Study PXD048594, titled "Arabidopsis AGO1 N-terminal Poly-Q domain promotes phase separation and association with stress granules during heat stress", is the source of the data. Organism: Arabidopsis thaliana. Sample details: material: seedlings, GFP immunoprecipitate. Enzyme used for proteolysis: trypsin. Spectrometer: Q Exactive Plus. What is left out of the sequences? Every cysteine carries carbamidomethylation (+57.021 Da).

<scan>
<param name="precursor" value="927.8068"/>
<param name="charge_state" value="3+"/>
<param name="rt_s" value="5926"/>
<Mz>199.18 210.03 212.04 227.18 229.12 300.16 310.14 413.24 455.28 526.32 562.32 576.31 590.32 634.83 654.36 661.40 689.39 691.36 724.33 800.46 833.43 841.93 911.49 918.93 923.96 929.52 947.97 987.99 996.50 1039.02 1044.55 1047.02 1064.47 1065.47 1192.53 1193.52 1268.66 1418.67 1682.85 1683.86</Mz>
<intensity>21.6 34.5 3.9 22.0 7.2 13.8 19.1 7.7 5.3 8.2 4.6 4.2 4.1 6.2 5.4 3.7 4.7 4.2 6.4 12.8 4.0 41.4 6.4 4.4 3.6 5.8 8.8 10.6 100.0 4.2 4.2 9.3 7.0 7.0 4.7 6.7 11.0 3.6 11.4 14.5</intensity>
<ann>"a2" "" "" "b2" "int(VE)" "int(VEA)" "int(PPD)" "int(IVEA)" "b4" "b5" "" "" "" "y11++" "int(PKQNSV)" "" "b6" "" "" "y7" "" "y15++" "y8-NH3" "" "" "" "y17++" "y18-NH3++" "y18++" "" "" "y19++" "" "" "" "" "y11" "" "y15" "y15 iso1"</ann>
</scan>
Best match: LIVEAYTPPDPGPYPQDQPKQNSVK
Estimated confidence: fairly confident
PTMs: none | Formula: C126H193N31O40 | Precursor error: -1.3 ppm | Bond coverage: 9 of 24 | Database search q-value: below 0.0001 | Measured neutral mass: 2780.399 Da | Order not fixed by the main ion series: V3-E4, P9-D10, P11-Y14, P15-Q18, P19-K25